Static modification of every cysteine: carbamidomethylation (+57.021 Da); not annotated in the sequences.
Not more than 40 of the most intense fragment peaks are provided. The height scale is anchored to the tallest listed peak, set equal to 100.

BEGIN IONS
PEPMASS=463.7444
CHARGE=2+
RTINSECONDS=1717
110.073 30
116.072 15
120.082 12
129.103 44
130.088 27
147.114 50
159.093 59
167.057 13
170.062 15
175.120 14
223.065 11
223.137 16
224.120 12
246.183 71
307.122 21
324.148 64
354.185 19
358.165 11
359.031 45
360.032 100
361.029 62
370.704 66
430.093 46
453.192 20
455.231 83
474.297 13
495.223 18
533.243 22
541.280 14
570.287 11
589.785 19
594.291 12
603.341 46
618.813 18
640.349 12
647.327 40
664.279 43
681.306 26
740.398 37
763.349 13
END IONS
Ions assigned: y1 +K = 147.114, y2 +V = 246.183, y4 +VE = 474.297, y5 +Q(deam) = 603.341, y6 +H = 740.398, y6²⁺ = 370.704, b2 +WH = 324.148, b3 +Q(deam) = 453.192, b5 +VE = 681.306, y1-H2O = 129.103, y1-NH3 = 130.088, b5-NH3 = 664.279, b6-NH3 = 763.349, parent-NH3²⁺ = 455.231, int(Q(deam)VE) = 358.165, int(HQ(deam)VE) = 495.223, immonium H = 110.073, immonium W = 159.093
Possible sequences:
1. WHQ(deam)VEVK	0.99
PTMs: deamidation on Q3 | Formula: C43H63N11O12 | Precursor error: +9.1 ppm | Matched intensity: 57% | Bonds covered: 5 of 6 | Source protein: Sex hormone-binding globulin (SHBG, P04278) | Species: Homo sapiens | Precursor neutral mass: 925.474 Da | Order not shown by the fragments: V4-E5

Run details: This sample is of Homo sapiens origin. Protease for the digest: trypsin. Which fragmentation method? HCD.